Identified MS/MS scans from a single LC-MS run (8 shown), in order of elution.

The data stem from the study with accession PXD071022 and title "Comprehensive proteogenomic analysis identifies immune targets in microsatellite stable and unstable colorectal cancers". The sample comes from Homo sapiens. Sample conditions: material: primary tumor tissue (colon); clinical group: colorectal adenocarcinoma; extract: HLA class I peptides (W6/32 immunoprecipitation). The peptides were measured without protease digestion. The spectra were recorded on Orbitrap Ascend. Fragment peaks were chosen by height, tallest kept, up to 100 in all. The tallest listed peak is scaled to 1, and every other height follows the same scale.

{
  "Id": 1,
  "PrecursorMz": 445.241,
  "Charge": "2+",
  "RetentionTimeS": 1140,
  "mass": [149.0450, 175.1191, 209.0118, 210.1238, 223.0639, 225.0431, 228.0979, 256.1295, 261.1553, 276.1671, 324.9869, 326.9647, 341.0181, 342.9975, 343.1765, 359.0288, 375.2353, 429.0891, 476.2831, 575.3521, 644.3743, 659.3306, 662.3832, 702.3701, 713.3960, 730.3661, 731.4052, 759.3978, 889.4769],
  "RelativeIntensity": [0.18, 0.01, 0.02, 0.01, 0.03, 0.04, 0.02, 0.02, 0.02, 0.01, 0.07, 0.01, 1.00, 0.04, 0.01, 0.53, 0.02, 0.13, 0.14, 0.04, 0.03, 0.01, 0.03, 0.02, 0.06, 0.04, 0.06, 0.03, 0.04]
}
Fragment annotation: y1 (175.1191), y3 (375.2353), y4 (476.2831), y6 (644.3743), y7 (731.4052), y7-H2O (713.3960), b3-H2O (228.0979), p (889.4769)
Peptide candidates:
  SASAPTSLR (0.90)
Bonds covered: 5 of 8
Source protein: Sex hormone-binding globulin (SHBG, P04278)
Location: 207-215

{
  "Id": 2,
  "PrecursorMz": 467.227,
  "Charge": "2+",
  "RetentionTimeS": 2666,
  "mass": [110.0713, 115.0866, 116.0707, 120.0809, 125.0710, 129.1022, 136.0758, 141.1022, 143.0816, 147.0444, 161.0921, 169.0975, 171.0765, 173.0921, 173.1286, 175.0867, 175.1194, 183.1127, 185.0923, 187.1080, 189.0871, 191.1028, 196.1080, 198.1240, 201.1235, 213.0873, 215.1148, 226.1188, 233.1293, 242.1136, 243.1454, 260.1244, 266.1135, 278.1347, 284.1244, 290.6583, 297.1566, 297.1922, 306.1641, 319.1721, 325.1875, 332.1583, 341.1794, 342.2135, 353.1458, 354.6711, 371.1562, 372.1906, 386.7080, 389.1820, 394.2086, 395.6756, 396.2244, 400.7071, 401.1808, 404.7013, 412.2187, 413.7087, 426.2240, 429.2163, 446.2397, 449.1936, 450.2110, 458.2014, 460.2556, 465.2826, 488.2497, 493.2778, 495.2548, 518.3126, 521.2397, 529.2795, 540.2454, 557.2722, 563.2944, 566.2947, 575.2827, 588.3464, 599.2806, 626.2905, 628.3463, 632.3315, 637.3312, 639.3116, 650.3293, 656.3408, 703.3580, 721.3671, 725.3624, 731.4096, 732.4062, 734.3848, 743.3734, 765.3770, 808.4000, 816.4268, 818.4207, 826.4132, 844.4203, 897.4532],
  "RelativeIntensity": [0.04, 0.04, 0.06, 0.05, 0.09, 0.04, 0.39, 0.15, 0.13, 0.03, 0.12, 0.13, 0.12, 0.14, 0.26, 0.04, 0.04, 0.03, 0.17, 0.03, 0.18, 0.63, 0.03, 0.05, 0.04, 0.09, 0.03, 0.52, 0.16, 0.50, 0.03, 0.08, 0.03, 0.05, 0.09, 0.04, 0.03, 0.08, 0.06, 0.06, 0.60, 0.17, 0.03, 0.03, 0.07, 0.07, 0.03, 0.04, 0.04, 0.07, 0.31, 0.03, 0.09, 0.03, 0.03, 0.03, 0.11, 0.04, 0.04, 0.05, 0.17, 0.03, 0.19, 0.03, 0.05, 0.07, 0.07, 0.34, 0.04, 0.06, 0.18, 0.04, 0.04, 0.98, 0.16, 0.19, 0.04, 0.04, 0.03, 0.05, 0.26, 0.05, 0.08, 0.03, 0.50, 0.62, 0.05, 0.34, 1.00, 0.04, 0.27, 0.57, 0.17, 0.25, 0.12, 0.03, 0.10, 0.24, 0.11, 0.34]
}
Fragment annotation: y1 (175.1194), y3 (319.1721), y4 (450.2110), y5 (563.2944), y6 (650.3293), y7 (721.3671), y8 (818.4207), b2 (213.0873), b3 (284.1244), b4 (371.1562), y2-NH3 (215.1148), y7-H2O (703.3580), y8-H2O^2 (400.7071), b3-H2O (266.1135), b4-H2O (353.1458), a2 (185.0923)
Peptide candidates:
  DPASIMSGR (0.90)
Bonds covered: 7 of 8
Source protein: ARF GTPase-activating protein GIT2 (GIT2, Q14161)
Location: 82-90

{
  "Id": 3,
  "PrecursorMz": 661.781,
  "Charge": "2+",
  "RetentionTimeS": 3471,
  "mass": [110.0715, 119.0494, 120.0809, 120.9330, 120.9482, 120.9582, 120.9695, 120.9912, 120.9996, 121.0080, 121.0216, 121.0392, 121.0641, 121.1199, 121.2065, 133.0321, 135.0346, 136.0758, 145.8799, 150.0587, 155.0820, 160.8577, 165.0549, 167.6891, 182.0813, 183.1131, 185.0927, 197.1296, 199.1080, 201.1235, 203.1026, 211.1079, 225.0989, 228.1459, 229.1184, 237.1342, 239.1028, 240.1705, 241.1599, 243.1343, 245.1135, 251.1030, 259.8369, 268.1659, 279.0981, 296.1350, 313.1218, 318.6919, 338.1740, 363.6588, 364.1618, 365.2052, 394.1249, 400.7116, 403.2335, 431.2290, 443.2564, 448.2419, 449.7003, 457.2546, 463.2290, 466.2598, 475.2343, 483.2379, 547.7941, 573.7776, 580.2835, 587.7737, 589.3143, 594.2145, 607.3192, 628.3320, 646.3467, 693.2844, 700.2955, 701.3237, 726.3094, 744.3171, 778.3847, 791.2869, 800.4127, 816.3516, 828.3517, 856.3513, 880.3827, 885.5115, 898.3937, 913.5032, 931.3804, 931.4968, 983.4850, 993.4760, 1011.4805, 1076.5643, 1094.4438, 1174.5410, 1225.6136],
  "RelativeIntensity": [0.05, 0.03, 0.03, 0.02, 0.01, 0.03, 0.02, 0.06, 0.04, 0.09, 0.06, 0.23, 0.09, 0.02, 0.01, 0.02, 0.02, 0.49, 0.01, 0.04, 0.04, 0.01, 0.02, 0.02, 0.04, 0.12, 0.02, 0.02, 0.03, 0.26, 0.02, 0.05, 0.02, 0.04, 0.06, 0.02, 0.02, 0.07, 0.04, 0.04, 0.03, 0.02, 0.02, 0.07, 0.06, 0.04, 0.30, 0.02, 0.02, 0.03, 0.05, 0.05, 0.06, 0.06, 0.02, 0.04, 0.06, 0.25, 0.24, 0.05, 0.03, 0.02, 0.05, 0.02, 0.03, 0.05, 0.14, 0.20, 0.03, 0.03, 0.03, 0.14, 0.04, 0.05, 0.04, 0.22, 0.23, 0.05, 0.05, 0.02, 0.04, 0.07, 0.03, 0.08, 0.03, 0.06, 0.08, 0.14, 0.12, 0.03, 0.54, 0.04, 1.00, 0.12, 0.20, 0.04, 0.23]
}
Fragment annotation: y1 (182.0813), y2 (239.1028), y3 (338.1740), y4 (475.2343), y6 (701.3237), y7 (816.3516), y8 (931.3804), y9 (1094.4438), b2 (229.1184), b2-H2O (211.1079), a2 (201.1235), PEH internal (364.1618), YDD internal (394.1249), PEHV internal (463.2290), immonium H (110.0715), immonium Y (136.0758)
Peptide candidates:
  EVYDDPEHVGY (0.99)
Bonds covered: 8 of 10
Source protein: Caspase recruitment domain-containing protein 6 (CARD6, Q9BX69)
Location: 231-241

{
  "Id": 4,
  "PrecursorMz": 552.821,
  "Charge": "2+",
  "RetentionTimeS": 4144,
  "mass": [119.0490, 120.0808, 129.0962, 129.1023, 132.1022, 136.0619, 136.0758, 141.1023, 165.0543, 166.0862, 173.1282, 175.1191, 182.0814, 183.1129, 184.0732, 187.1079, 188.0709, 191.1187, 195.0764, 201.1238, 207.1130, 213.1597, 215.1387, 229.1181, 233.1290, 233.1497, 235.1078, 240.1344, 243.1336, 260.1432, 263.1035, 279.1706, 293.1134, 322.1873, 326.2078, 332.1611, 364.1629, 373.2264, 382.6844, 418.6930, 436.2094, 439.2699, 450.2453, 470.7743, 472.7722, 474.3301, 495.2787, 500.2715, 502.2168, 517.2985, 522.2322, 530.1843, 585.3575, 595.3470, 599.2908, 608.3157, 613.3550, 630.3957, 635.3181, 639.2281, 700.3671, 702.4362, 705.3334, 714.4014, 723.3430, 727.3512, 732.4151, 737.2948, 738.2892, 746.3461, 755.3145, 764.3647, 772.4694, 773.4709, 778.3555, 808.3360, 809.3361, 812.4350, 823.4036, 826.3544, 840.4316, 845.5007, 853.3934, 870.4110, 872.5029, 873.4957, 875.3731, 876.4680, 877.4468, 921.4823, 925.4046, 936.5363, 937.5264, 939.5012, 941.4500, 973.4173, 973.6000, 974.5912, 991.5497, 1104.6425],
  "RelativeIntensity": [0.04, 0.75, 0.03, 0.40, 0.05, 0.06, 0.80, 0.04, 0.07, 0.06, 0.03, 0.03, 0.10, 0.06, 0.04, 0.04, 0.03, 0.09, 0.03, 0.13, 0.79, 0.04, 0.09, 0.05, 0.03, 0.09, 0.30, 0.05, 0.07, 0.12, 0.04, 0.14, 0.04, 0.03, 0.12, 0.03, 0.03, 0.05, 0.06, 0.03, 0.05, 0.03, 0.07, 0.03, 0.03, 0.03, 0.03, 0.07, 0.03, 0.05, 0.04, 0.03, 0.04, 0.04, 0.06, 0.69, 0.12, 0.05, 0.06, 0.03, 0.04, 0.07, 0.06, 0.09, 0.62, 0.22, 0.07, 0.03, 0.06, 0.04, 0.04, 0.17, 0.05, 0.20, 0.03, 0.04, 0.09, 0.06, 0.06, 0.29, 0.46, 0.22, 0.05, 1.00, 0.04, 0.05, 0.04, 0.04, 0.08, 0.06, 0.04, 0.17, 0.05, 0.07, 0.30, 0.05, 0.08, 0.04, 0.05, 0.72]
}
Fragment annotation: y1 (132.1022), y2 (233.1497), y4 (474.3301), y6 (732.4151), y7 (845.5007), y8 (973.6000), b2 (260.1432), b3 (373.2264), y2-H2O (215.1387), y5-H2O (585.3575), y6-H2O (714.4014), p (1104.6425)
Peptide candidates:
  MKIEEKITL (0.90)
Bonds covered: 6 of 8
Source protein: Coatomer subunit delta (ARCN1, P48444)
Location: 276-284

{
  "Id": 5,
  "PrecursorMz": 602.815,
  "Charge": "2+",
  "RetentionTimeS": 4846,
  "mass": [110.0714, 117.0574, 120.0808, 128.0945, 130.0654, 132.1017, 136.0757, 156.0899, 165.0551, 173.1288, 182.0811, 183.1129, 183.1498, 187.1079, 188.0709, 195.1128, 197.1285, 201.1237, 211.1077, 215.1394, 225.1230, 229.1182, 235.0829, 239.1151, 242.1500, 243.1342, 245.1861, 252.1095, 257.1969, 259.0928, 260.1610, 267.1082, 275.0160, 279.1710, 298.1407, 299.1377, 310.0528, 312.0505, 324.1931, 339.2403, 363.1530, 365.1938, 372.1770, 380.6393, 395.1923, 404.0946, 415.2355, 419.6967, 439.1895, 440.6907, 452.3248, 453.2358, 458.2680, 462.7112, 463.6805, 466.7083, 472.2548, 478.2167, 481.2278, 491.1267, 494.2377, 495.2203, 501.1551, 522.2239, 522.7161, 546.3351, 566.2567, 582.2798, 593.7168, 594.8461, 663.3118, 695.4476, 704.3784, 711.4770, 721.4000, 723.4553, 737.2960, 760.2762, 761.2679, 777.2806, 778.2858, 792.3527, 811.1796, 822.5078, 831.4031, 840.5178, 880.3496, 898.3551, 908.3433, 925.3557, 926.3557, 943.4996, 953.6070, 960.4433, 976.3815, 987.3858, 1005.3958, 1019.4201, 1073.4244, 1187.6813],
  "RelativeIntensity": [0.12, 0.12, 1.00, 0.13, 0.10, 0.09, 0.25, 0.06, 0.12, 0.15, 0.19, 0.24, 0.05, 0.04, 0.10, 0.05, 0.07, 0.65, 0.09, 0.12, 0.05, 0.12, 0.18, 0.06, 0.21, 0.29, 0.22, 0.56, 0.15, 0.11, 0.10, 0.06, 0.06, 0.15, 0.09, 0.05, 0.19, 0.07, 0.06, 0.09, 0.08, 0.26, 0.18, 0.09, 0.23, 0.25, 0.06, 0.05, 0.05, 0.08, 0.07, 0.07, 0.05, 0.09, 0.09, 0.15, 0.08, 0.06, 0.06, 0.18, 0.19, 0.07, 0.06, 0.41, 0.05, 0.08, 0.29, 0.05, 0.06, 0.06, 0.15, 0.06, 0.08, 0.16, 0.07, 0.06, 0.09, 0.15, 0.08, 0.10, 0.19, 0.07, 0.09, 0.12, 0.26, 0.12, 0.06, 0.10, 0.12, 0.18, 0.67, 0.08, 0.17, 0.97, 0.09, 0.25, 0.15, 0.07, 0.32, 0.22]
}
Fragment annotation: y1 (132.1017), y2 (245.1861), b2 (267.1082), b4 (495.2203), b5 (566.2567), b6 (663.3118), b8 (831.4031), b9 (960.4433), a2 (239.1151), immonium H (110.0714)
Peptide candidates:
  EHLDAPPAELL (0.90)
Bonds covered: 7 of 10
Source protein: Pre-mRNA-splicing factor SLU7 (SLU7, O95391)
Location: 380-390
Likely also present: NHIEPLKIQL, charge 2, m/z 602.86; its peaks: b2 (252.1095), y2 (260.1610), b3 (365.1938), b4 (494.2377), y6 (711.4770), y7 (840.5178), y8 (953.6070)

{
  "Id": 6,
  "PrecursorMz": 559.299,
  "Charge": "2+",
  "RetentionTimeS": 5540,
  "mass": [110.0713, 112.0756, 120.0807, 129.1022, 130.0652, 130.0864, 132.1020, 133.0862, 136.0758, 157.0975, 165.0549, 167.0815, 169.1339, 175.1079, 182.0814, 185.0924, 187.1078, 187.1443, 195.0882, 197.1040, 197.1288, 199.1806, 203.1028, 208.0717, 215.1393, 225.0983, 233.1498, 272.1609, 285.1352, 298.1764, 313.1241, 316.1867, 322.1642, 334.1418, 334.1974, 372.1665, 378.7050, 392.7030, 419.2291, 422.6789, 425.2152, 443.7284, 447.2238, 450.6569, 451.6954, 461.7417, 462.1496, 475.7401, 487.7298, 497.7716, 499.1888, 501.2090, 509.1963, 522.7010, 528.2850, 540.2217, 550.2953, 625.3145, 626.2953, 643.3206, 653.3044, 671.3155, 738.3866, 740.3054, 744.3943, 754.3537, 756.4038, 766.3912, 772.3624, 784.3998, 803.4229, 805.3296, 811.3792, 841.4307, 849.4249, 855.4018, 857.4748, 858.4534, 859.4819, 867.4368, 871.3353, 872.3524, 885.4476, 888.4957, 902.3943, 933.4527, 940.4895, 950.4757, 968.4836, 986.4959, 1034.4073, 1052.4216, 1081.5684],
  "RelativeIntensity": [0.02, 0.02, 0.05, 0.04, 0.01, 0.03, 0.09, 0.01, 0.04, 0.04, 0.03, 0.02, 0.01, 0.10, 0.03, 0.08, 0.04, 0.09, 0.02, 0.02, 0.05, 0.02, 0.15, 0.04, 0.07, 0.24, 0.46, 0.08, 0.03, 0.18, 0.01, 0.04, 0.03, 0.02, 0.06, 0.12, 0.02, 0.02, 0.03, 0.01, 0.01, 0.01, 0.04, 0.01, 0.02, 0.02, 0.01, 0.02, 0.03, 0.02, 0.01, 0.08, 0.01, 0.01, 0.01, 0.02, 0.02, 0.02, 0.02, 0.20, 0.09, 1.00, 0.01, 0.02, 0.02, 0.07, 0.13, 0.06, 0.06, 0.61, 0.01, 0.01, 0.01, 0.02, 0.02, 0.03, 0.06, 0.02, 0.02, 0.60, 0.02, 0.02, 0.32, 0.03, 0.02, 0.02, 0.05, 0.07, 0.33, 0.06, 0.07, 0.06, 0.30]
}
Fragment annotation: y1 (132.1020), y2 (233.1498), y3 (334.1974), b2 (225.0983), b3 (372.1665), b4 (501.2090), b6 (671.3155), b7 (784.3998), b7^2 (392.7030), b8 (885.4476), b9 (986.4959), y2-H2O (215.1393), y3-H2O (316.1867), b5-H2O (540.2217), b6-H2O (653.3044), b7-H2O (766.3912), b8-H2O (867.4368), b9-H2O (968.4836), a2 (197.1040), a6 (643.3206), a7 (756.4038), p-H2O^2 (550.2953), TT-CO internal (175.1079), TT-H2O internal (185.0924), TT internal (203.1028), HF internal (285.1352), FEG internal (334.1418), FEGL internal (447.2238), immonium H (110.0713), immonium F (120.0807)
Peptide candidates:
  SHFEGLITTI (0.99)
Bonds covered: 7 of 9
Source protein: E3 ubiquitin-protein ligase MARCHF6 (MARCHF6, O60337)
Location: 328-337

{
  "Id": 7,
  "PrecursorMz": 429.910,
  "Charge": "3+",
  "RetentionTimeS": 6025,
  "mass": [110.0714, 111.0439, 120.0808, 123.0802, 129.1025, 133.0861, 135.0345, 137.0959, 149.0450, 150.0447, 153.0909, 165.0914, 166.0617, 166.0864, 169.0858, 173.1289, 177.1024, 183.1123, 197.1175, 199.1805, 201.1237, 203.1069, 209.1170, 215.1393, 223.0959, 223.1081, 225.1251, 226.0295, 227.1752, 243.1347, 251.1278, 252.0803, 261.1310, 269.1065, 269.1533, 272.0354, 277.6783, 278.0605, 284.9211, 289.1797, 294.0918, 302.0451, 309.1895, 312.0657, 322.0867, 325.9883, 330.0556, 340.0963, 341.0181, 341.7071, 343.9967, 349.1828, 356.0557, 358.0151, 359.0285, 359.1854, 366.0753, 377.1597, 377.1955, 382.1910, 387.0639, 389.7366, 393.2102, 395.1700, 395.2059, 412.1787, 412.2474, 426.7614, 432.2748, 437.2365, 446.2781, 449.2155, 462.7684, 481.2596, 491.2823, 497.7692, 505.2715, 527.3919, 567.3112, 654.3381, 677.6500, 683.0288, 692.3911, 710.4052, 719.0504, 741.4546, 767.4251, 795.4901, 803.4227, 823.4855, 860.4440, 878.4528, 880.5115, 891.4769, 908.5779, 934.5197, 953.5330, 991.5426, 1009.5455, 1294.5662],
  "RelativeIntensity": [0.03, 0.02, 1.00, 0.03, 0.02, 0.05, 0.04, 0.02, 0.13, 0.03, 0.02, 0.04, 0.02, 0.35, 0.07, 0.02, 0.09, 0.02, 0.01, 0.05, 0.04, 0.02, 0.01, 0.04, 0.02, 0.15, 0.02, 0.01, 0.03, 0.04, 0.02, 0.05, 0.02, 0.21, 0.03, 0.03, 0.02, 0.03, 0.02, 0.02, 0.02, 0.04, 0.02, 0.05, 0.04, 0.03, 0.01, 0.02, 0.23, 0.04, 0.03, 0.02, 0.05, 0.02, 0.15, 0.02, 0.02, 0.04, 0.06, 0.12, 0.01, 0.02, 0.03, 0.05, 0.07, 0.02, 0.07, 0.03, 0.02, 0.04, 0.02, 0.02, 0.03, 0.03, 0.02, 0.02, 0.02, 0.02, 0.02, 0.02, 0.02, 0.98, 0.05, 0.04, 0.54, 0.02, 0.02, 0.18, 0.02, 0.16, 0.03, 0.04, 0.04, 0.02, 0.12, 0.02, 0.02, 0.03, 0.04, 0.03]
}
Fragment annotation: y1 (166.0864), y2 (223.1081), b2 (269.1065), b3 (382.1910), b6 (710.4052), b7 (823.4855), b7^2 (412.2474), b6-H2O (692.3911), a7 (795.4901), immonium H (110.0714), immonium F (120.0808)
Peptide candidates:
  MHIKSIILEGF (0.99)
Bonds covered: 6 of 10
Source protein: Structural maintenance of chromosomes protein 2 (SMC2, O95347)
Location: 1-11

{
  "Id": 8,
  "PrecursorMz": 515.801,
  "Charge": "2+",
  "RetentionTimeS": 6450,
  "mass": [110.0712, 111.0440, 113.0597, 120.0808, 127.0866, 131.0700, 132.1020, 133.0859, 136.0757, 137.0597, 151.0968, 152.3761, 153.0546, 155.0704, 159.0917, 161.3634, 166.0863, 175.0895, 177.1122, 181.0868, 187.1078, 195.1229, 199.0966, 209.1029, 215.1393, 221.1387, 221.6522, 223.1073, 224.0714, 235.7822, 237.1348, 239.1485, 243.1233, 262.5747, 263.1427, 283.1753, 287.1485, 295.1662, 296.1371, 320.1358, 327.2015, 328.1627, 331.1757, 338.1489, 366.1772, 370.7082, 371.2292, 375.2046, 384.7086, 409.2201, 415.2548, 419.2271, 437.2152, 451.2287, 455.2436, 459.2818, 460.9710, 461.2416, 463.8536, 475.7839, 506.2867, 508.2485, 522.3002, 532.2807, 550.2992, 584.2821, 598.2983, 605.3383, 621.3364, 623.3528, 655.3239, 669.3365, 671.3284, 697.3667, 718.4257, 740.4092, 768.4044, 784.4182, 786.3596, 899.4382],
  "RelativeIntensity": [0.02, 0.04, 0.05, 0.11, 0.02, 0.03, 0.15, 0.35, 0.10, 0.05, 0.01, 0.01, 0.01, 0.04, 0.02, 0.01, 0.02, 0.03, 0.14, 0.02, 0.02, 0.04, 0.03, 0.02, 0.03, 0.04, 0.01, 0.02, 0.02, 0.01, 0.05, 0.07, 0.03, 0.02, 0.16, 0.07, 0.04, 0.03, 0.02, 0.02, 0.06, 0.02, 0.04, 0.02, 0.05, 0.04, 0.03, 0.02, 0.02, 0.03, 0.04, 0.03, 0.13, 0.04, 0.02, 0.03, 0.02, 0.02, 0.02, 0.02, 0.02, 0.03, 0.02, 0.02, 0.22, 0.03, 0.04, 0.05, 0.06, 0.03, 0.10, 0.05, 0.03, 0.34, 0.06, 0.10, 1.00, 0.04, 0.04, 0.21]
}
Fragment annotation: y1 (132.1020), y2 (295.1662), b3 (296.1371), b4 (409.2201), b5 (522.3002), b6 (623.3528), b6-H2O (605.3383), b7-H2O (718.4257), immonium H (110.0712), immonium Y (136.0757)
Peptide candidates:
  SHALLTLYI (0.90)
Bonds covered: 6 of 8
Source protein: Kinesin-like protein KIF12 (KIF12, Q96FN5)
Location: 229-237
Likely also present: VHEAIFAML, charge 2, m/z 515.77; its peaks: b2 (237.1348), y2 (263.1427), b3 (366.1772), b4 (437.2152), b5 (550.2992), b6 (697.3667), b7 (768.4044)